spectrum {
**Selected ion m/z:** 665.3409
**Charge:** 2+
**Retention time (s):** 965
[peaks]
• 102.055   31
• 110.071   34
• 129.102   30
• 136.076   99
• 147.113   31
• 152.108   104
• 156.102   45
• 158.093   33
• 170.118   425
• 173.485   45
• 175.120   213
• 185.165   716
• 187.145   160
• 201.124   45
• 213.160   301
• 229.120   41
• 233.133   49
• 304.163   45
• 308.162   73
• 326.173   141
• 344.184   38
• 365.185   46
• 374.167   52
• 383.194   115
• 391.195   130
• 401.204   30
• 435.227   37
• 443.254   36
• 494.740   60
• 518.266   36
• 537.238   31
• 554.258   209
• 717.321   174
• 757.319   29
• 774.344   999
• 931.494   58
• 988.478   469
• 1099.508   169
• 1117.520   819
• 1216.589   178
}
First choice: IVEK[hydroxyisobutyryl]GYYSER, very likely
PTMs: hydroxyisobutyrylation on K4 | Molecular formula: C60H92N14O20 | Precursor mass error: +4.5 ppm | Bonds covered: 9 of 9 | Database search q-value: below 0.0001 | Source protein: Calcium/calmodulin-dependent protein kinase type IV (Camk4, P08414) | Position in protein: 126-135 | Protein's organism: Mus musculus
Interpreted peaks:
Imm-E 102.055
Imm-Y 136.076
y1-NH3 158.093
y1 175.120
a2 185.165
int(VE-CO) 201.124
b2 213.160
int(VE) 229.120
y2 304.163
int(EK[hydroxyisobutyryl]-H2O) 326.173
int(EK[hydroxyisobutyryl]) 344.184
y3-NH3 374.167
int(EK[hydroxyisobutyryl]G-H2O) 383.194
y3 391.195
int(EK[hydroxyisobutyryl]G) 401.204
int(K[hydroxyisobutyryl]GY) 435.227
int(VEK[hydroxyisobutyryl]) 443.254
y7++ 494.740
y4 554.258
y5 717.321
y6-NH3 757.319
y6 774.344
y7 988.478
y8-H2O 1099.508
y8 1117.520
y9 1216.589

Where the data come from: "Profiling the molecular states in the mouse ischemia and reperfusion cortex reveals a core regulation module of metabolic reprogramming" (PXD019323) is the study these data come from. The specimen is from Mus musculus. The study examines how lactate accumulating during the ischemia stage of ischemic stroke affects brain injury through protein lysine lactylation. Label-free proteome and lactylproteome profiling compared mouse ischemic cortex from sham mice, mice after 6 h ischemia, and mice after 1.5 h ischemia plus 24 h reperfusion, with three replicates per group. The digestion used trypsin. The instrument in this experiment was Q Exactive Plus; ions were fragmented by HCD.